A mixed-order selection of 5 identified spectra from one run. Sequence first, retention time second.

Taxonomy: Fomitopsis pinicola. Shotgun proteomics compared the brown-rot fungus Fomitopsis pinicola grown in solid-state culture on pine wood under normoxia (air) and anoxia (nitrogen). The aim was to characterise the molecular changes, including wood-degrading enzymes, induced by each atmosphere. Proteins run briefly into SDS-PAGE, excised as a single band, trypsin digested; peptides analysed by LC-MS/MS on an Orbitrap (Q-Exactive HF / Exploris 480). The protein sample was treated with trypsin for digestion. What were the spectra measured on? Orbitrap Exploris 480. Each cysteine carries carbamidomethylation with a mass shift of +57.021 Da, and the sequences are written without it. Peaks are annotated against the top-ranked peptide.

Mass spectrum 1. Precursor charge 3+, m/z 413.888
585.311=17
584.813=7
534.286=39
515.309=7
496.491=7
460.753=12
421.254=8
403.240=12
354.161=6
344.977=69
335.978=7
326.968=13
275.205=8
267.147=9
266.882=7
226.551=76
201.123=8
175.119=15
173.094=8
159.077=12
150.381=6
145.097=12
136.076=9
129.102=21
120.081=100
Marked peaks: 175.119 y1 +R, 421.254 y3 +VF, 403.240 y6²⁺ +RLD, 460.753 y7²⁺ +D, 534.286 y8²⁺ +F, 584.813 y9²⁺ +T, 173.094 b2 +AT, 145.097 a2, 120.081 imm F
Proposed sequence: ATFDRLDVFR, probability 99%
Elution time: 57.4 minutes

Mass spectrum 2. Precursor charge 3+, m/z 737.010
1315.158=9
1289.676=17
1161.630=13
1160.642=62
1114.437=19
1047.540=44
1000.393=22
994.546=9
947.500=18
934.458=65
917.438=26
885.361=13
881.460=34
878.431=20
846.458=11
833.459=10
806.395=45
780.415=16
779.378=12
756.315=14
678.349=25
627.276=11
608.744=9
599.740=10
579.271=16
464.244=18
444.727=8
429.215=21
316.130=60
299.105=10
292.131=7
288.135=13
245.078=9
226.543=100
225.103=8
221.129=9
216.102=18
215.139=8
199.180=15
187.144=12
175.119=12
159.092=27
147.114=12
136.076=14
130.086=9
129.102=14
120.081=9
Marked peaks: 147.114 y1 +K, 780.415 y6, 881.460 y7 +T, 994.546 y8 +L, 627.276 b5, 756.315 b6 +E, 885.361 b7 +E, 1000.393 b8 +D, 1114.437 b9 +N, 129.102 y1-H2O, 130.086 y1-NH3, 136.076 imm Y
Proposed sequence: DREPEEEDNTLTLDEYLK, probability 99%
Elution time: 68.2 minutes

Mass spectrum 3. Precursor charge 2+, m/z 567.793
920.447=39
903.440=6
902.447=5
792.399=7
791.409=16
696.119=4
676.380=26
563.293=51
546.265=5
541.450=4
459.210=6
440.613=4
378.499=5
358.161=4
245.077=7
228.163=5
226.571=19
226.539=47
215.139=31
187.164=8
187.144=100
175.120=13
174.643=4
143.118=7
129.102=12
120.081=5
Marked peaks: 175.120 y1 +R, 563.293 y4 +PYQ, 676.380 y5 +I, 791.409 y6 +D, 920.447 y7 +E, 215.139 b2 +TL, 459.210 b4 +ED, 546.265 y4-NH3, 902.447 y7-H2O, 187.144 a2, 245.077 internal ED, 358.161 internal LED
Proposed sequence: TLEDIPYQR, probability 99%
Elution time: 42.1 minutes

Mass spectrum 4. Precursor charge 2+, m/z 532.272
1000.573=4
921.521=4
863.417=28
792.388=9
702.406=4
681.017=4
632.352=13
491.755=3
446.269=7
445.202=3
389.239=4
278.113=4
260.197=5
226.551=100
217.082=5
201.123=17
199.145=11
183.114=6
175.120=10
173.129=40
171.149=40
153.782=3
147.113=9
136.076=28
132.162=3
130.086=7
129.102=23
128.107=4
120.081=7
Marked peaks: 175.120 y1 +R, 446.269 y4 +TLG, 632.352 y5 +W, 792.388 y6 +C, 863.417 y7 +A, 201.123 b2 +SI, 183.114 b2-H2O, 173.129 a2
Proposed sequence: SIACWTLGR, probability 99%
Elution time: 56.1 minutes

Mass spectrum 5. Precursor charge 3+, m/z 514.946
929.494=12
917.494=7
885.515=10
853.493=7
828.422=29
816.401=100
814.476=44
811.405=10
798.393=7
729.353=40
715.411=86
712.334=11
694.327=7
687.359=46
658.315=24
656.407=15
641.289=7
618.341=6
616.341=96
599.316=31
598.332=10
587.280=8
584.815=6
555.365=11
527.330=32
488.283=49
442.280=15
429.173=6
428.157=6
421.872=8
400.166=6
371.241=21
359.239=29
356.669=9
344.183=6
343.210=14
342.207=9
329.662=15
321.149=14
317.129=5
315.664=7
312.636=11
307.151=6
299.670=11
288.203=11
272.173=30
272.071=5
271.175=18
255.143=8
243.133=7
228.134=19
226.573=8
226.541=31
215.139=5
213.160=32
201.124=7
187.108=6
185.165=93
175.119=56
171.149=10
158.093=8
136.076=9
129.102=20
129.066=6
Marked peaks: 175.119 y1 +R, 288.203 y2 +L, 359.239 y3 +A, 488.283 y4 +E, 616.341 y5 +Q, 715.411 y6 +V, 814.476 y7 +V, 885.515 y8 +A, 587.280 b5, 658.315 b6 +A, 329.662 b6²⁺, 729.353 b7 +A, 828.422 b8 +V, 158.093 y1-NH3, 271.175 y2-NH3, 598.332 y5-H2O, 599.316 y5-NH3, 299.670 y5-H2O²⁺, 641.289 b6-NH3, 321.149 b6-NH3²⁺, 356.669 b7-NH3²⁺, 228.134 internal VQ, 429.173 internal DQNA
Proposed sequence: TKDQNAAVVQEALR, probability 98%
Likely co-fragmented peptide: VIECGVVPR (2+), giving 213.160 b2, 272.173 y2, 371.241 y3, 527.330 y5, 687.359 y6, 816.401 y7, 929.494 y8
Elution time: 29.0 minutes